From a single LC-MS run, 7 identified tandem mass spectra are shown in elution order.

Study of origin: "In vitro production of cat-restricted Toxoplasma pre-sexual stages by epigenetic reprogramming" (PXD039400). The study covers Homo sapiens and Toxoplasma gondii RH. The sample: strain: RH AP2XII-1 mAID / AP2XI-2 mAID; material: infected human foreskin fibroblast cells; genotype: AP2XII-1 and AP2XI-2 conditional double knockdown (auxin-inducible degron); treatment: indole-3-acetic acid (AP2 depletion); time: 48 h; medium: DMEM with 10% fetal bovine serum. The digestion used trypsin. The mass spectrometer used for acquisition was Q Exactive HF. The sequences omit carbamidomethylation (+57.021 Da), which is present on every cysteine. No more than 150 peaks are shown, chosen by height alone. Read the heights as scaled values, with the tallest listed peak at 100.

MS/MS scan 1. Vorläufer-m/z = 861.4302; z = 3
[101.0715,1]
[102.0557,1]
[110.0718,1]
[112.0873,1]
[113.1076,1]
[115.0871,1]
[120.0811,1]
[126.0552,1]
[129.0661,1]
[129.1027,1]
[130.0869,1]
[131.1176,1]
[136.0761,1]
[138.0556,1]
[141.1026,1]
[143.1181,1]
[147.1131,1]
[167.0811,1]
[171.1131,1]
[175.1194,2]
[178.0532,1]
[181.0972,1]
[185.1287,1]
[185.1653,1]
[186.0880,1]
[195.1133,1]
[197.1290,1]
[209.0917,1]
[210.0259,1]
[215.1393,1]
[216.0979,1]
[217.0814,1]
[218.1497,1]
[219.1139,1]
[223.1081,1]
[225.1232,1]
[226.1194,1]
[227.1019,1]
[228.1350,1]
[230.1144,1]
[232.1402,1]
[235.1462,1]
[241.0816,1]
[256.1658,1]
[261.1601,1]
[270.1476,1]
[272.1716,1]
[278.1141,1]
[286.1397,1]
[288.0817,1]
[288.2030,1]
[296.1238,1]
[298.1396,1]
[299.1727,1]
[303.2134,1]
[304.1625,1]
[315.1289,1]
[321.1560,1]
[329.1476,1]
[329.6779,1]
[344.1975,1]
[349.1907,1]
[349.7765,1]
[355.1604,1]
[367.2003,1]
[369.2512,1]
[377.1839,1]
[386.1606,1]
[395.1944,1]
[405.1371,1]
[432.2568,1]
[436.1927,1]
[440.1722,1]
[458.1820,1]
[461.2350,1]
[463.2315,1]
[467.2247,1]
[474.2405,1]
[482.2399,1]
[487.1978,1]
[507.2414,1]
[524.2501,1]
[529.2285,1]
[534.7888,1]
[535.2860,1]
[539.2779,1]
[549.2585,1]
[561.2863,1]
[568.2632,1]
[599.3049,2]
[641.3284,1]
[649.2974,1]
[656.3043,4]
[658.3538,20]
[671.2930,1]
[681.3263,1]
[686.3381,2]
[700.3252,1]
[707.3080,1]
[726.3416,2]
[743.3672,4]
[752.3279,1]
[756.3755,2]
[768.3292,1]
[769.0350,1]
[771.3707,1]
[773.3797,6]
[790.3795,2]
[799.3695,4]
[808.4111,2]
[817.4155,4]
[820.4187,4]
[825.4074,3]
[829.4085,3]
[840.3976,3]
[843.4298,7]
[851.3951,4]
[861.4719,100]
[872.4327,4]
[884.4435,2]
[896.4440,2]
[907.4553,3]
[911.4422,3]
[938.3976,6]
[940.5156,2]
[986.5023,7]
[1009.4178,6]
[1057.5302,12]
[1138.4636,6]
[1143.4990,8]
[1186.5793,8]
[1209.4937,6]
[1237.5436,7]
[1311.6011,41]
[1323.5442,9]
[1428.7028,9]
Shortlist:
  LAALKDQAEQEAQEANVDPEEKR (secure, 99%)
Modifications: none
Precursor mass error: +2.6 ppm
Share of listed intensity explained: 18%
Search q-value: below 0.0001
Residues whose order the peaks leave open: L1-A2, K5-E9, A12-Q13, A15-V17, P19-E20
Peak annotations:
101.0715 → immonium Q
102.0557 → immonium E
112.0873 → immonium R-NH3
175.1194 → y1
185.1287 → b2
256.1658 → b3
303.2134 → y2
315.1289 → DQA internal
329.1476 → QAE internal
329.6779 → y5²⁺
369.2512 → b4
432.2568 → y3
534.7888 → b10²⁺
535.2860 → b10²⁺ iso1
599.3049 → b11²⁺
641.3284 → y5-NH3
658.3538 → y5
773.3797 → y6
790.3795 → b15-NH3²⁺
896.4440 → b17-H2O²⁺
940.5156 → b9
1057.5302 → y9
1186.5793 → y10
Further peaks fit a co-eluting peptide: GVEINAEAGNMEATCR (2+), giving b3 286.1397, y9 1009.4178, y10 1138.4636, y11 1209.4937, y12 1323.5442

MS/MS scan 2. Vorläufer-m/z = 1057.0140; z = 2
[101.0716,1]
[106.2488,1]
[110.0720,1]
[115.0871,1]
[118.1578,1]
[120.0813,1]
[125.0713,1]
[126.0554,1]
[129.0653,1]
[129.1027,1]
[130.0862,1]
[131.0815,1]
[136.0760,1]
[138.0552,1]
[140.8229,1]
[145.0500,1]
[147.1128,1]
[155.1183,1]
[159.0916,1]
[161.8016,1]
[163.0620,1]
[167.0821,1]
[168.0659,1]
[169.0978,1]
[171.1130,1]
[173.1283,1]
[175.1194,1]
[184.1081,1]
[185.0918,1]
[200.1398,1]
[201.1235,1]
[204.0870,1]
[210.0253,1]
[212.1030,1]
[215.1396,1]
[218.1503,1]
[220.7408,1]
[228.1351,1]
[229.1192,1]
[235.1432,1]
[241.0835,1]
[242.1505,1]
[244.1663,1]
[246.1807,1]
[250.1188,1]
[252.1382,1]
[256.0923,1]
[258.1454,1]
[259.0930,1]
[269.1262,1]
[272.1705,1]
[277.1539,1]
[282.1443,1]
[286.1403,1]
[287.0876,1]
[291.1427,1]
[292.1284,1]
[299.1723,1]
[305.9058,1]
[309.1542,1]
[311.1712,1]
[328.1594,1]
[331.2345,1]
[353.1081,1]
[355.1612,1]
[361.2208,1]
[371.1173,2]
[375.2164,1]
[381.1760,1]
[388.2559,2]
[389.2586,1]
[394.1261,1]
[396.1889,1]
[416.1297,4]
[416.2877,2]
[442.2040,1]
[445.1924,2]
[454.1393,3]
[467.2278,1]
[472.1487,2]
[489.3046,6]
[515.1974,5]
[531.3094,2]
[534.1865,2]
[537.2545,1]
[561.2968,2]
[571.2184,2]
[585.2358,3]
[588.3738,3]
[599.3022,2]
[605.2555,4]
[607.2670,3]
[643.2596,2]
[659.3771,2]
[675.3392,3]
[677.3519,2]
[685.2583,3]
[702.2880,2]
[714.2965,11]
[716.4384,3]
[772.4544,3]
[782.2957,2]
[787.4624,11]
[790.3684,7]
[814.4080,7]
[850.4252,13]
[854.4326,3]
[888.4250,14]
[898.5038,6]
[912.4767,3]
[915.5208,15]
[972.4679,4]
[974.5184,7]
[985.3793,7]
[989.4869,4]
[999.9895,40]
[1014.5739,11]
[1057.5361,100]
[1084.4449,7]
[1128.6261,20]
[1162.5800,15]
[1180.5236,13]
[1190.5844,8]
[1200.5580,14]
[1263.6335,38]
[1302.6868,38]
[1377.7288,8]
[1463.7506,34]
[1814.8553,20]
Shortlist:
  NPPSCENWNVQAQVTGLAK (secure, 99%)
Modifications: only the fixed ones
Precursor mass error: +3.6 ppm
Share of listed intensity explained: 24%
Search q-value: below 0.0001
Residues whose order the peaks leave open: C5-E6, N7-W8, N9-V10
Peak annotations:
101.0716 → immonium Q
129.1027 → y1-H2O
130.0862 → y1-NH3
147.1128 → y1
159.0916 → immonium W
184.1081 → a2
200.1398 → y2-H2O
201.1235 → y2-NH3
212.1030 → b2
218.1503 → y2
242.1505 → GLA internal
258.1454 → VTG internal
282.1443 → PPS internal
291.1427 → b3-H2O
292.1284 → b3-NH3
299.1723 → VQA internal
309.1542 → b3
328.1594 → QAQ internal
331.2345 → y3
388.2559 → y4
389.2586 → y4 iso1
396.1889 → b4
489.3046 → y5
571.2184 → PPSCE internal
588.3738 → y6
685.2583 → b6
716.4384 → y7
787.4624 → y8
850.4252 → y15-H2O²⁺
898.5038 → y9-NH3
915.5208 → y9
985.3793 → b8
999.9895 → y18²⁺
1128.6261 → y11

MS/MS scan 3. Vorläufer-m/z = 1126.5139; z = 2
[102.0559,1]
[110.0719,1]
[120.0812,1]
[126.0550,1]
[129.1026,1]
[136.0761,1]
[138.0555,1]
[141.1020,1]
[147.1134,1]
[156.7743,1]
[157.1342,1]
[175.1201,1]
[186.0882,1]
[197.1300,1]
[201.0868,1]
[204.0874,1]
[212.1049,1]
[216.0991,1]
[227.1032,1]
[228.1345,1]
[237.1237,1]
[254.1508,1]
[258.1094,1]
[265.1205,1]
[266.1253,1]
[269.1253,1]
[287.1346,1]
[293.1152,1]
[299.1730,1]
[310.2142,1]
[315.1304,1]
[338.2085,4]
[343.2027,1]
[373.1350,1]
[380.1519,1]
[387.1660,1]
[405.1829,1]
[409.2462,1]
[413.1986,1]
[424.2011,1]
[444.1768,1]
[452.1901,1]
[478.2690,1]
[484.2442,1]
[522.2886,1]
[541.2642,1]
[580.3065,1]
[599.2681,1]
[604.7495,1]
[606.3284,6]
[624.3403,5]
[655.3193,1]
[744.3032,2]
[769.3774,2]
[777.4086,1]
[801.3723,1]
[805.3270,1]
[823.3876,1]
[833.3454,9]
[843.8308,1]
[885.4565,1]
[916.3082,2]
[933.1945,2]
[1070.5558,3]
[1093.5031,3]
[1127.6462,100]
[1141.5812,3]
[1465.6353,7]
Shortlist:
  (-17.03)-QIIANTYDQELFHQGEYEA (probable, 90%)
Modifications: cyclisation to pyroglutamate on the N-terminus
Precursor mass error: +2.8 ppm
Share of listed intensity explained: 26%
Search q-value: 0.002
Residues whose order the peaks leave open: Q1-I3, N5-T6, D8-E10, L11-F12, H13-A19
Peak annotations:
102.0559 → immonium E
110.0719 → immonium H
120.0812 → immonium F
136.0761 → immonium Y
186.0882 → AN internal
197.1300 → a2
201.0868 → y2-H2O
216.0991 → NT internal
237.1237 → TY-CO internal
258.1094 → QE internal
265.1205 → TY internal
266.1253 → HQ internal
269.1253 → ANT-H2O internal
287.1346 → ANT internal
293.1152 → EY internal
299.1730 → IAN internal
310.2142 → a3
315.1304 → QGE internal
338.2085 → b3
373.1350 → DQE internal
409.2462 → b4
413.1986 → FHQ internal
452.1901 → HQGE internal
606.3284 → b6-H2O
624.3403 → b6
833.3454 → y7
1093.5031 → y9
1465.6353 → y12

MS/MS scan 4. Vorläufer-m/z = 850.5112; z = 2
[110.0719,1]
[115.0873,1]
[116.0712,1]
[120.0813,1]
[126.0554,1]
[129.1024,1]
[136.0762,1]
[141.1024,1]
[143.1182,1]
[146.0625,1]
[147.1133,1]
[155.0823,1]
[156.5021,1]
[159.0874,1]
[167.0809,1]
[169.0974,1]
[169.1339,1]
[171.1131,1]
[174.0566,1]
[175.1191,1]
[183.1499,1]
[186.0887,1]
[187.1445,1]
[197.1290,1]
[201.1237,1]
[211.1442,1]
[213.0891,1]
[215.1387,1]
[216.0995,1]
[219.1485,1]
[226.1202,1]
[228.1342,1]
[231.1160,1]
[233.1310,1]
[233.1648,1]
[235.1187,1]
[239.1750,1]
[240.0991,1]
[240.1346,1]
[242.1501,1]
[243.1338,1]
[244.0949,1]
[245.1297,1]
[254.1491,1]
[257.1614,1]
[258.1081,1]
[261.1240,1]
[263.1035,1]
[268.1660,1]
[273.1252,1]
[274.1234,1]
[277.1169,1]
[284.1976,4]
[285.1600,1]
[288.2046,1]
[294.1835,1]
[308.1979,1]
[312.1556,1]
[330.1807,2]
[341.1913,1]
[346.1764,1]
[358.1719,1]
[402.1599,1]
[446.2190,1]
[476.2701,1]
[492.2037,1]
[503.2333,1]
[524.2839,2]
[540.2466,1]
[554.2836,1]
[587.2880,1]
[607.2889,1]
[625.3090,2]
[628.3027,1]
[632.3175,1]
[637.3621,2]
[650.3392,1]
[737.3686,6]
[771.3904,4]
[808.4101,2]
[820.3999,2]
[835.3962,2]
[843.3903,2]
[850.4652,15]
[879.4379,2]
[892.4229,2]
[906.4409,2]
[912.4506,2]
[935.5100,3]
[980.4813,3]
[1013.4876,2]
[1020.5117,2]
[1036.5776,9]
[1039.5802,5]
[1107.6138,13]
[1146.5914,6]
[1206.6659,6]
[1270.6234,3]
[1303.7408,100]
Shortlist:
  GLLLPVATNALLYSVR (probable, 90%)
Modifications: none
Precursor mass error: +2.7 ppm
Share of listed intensity explained: 60%
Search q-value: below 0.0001
Residues whose order the peaks leave open: G1-L2, T8-L11, Y13-V15
Peak annotations:
136.0762 → immonium Y
143.1182 → a2
169.1339 → PV-CO internal
171.1131 → b2
175.1191 → y1
183.1499 → LP-CO internal
186.0887 → NA internal
197.1290 → PV internal
211.1442 → LP internal
216.0995 → TN internal
257.1614 → y2-NH3
268.1660 → PVA internal
284.1976 → b3
358.1719 → ATNA internal
524.2839 → y4
637.3621 → y5
1036.5776 → y9
1107.6138 → y10
1206.6659 → y11
1303.7408 → y12

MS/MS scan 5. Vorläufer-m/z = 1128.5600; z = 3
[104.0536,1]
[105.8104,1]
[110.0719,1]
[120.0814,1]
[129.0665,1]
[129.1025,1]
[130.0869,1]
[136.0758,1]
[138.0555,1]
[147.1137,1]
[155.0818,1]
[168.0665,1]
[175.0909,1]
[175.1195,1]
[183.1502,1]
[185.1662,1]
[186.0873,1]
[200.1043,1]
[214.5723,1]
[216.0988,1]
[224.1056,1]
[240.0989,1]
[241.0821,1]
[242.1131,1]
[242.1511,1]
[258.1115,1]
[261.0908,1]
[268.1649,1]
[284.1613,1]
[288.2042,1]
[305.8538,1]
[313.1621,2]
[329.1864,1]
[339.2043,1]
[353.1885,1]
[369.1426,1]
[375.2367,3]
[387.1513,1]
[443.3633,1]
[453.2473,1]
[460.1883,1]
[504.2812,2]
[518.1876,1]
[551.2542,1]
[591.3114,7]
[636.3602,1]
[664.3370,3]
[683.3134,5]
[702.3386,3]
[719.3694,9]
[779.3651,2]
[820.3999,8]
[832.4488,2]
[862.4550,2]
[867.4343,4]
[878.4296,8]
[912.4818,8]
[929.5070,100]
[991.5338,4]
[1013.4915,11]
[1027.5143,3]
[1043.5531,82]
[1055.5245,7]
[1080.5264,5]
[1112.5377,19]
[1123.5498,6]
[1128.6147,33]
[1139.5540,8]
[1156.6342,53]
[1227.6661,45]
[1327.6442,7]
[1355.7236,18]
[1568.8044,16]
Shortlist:
  GTTAVSPDHFVSQLQAMEEQALNPIQSESLR (probable, 90%)
Modifications: none
Precursor mass error: +3.5 ppm
Share of listed intensity explained: 75%
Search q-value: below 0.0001
Residues whose order the peaks leave open: G1-V11, S12-Q13, L14-A16, M17-E19
Peak annotations:
104.0536 → immonium M
110.0719 → immonium H
120.0814 → immonium F
175.1195 → y1
200.1043 → QA internal
216.0988 → SQ internal
240.0989 → EQ-H2O internal
242.1131 → b3-H2O
242.1511 → QL internal
258.1115 → EQ internal
261.0908 → ME internal
284.1613 → VSP internal
288.2042 → y2
339.2043 → PIQ internal
369.1426 → EEQ-H2O internal
375.2367 → y3
387.1513 → EEQ internal
453.2473 → NPIQ internal
460.1883 → QAME internal
504.2812 → y4
591.3114 → y5
683.3134 → PDHFVS internal
702.3386 → y6-NH3
719.3694 → y6
820.3999 → b16²⁺
832.4488 → y7
912.4818 → y8-NH3
929.5070 → y8
1043.5531 → y9
1112.5377 → b11
1156.6342 → y10
1227.6661 → y11
1327.6442 → b13
1355.7236 → y12

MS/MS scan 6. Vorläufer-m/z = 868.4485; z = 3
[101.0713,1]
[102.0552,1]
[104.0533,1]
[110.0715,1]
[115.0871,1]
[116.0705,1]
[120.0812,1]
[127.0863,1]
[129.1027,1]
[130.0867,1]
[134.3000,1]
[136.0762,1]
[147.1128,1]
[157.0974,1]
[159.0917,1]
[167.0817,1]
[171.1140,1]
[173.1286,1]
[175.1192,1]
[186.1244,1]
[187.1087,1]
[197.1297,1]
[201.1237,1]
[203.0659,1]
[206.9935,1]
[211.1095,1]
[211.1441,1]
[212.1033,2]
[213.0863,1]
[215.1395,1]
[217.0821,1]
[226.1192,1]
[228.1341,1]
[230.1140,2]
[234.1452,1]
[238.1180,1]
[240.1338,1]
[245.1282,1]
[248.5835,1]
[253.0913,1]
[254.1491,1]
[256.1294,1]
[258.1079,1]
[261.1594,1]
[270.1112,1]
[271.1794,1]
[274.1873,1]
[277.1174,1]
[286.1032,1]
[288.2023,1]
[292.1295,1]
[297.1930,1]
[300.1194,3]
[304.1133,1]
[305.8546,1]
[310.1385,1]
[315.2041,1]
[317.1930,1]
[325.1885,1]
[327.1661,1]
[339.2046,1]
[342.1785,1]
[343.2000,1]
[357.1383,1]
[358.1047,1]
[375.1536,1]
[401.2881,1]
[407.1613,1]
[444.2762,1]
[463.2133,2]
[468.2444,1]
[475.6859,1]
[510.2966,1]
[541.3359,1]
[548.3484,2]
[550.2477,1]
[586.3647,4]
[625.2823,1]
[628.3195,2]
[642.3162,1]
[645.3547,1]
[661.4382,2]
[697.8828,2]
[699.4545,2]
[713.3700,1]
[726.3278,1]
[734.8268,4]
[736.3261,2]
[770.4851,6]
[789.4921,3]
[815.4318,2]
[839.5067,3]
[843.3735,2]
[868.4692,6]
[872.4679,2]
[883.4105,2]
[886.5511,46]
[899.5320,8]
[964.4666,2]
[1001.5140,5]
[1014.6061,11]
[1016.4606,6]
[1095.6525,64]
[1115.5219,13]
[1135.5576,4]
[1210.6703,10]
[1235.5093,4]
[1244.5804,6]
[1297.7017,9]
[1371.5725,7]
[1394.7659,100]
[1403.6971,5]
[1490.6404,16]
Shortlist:
  SDTALYDHLVEMDVQPQLFLLR (probable, 90%)
Modifications: none
Precursor mass error: +5.2 ppm
Share of listed intensity explained: 31%
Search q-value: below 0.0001
Residues whose order the peaks leave open: S1-D2, L5-L9, M12-D13
Peak annotations:
101.0713 → immonium Q
102.0552 → immonium E
104.0533 → immonium M
110.0715 → immonium H
120.0812 → immonium F
136.0762 → immonium Y
175.1192 → y1
203.0659 → b2
271.1794 → y2-NH3
286.1032 → b3-H2O
288.2023 → y2
304.1133 → b3
325.1885 → VQP internal
357.1383 → b4-H2O
375.1536 → b4
401.2881 → y3
463.2133 → ALYD internal
548.3484 → y4
661.4382 → y5
789.4921 → y6
886.5511 → y7
1014.6061 → y8
1016.4606 → b9
1115.5219 → b10
1210.6703 → y10-H2O
1244.5804 → b11
1490.6404 → b13

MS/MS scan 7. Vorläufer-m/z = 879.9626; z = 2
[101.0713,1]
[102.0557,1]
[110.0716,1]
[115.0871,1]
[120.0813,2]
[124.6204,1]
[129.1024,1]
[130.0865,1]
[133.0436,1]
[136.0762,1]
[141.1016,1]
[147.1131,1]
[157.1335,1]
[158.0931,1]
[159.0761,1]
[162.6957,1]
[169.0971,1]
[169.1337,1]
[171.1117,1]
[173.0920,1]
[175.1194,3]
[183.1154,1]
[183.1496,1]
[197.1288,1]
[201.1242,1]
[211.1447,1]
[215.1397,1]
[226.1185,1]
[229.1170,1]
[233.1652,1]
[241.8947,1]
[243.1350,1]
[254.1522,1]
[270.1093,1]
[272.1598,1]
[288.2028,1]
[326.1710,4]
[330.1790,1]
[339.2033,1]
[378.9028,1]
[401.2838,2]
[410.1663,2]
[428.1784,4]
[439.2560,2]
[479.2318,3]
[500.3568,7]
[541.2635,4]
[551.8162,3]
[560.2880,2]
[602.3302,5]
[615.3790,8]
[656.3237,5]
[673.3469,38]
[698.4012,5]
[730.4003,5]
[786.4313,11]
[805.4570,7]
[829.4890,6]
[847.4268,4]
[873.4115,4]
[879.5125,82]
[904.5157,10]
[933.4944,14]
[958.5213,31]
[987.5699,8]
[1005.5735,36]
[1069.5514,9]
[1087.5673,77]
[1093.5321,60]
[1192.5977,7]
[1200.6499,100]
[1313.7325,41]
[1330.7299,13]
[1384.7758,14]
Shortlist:
  GTESALLEEVDDVLLR (secure, 99%)
Modifications: none
Precursor mass error: +3.4 ppm
Share of listed intensity explained: 48%
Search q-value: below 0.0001
Residues whose order the peaks leave open: G1-T2, E3-S4
Peak annotations:
102.0557 → immonium E
158.0931 → y1-NH3
159.0761 → b2
175.1194 → y1
201.1242 → EV-CO internal
215.1397 → LE-CO internal
229.1170 → EV internal
243.1350 → LE internal
254.1522 → SAL-H2O internal
270.1093 → b3-H2O
272.1598 → SAL internal
288.2028 → y2
401.2838 → y3
428.1784 → b5-H2O
500.3568 → y4
541.2635 → b6-H2O
615.3790 → y5
730.4003 → y6
829.4890 → y7
958.5213 → y8
1069.5514 → y9-H2O
1087.5673 → y9
1200.6499 → y10
1313.7325 → y11
1384.7758 → y12